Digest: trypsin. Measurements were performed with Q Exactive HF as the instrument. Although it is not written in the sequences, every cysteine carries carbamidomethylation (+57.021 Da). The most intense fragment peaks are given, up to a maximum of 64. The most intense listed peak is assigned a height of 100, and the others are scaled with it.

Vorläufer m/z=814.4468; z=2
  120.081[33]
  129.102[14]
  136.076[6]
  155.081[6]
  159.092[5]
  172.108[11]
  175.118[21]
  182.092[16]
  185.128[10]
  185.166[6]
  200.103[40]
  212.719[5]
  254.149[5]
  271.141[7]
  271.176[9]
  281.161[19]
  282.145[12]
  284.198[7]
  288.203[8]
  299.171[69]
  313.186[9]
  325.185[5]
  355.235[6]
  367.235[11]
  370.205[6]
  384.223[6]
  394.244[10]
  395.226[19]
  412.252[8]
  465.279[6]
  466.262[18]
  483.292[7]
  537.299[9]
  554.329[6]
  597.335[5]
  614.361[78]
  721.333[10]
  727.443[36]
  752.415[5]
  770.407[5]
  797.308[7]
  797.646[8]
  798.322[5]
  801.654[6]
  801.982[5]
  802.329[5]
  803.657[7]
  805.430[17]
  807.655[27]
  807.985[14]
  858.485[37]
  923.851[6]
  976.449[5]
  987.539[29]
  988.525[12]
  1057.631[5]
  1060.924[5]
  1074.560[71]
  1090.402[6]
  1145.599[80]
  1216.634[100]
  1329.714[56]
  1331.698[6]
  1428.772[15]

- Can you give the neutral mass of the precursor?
  1626.879 Da; that is (m/z − 1.00728) times 2.

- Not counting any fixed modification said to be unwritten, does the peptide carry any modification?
  None.

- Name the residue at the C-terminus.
  Arginine (R)

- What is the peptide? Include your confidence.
  QAVIAASEMLPTQLR
P(correct): 0.99
Runners-up: n/a

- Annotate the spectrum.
  172.11	a2+
175.12	y1+
182.09	b2-H2O+
185.13	int. IA
200.10	b2+
271.18	a3+
281.16	b3-H2O+
282.15	b3-NH3+
284.20	int. AVI
288.20	y2+
299.17	b3+
355.24	int. AVIA
394.24	b4-H2O+
395.23	b4-NH3+
412.25	b4+
465.28	b5-H2O+
466.26	b5-NH3+
483.29	b5+
537.30	b6-NH3+
554.33	b6+
597.34	y5-NH3+
614.36	y5+
727.44	y6+
770.41	b8+
858.49	y7+
1074.56	y9+
1145.60	y10+
1216.63	y11+
1329.71	y12+

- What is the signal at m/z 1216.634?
  What appears at m/z 1216.634 is y11+, namely the last 11 residues (AASEMLPTQLR), charge 1+.

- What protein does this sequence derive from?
  Probable septum site-determining protein MinC (minC, A0ABM5LZM9), residues 161 to 175.

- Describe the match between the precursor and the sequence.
  Referenced to the computed m/z of 814.4454, the error is +1.7 ppm.

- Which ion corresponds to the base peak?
  mz=1216.634; ion=y11+; description=the last 11 residues (AASEMLPTQLR), charge 1+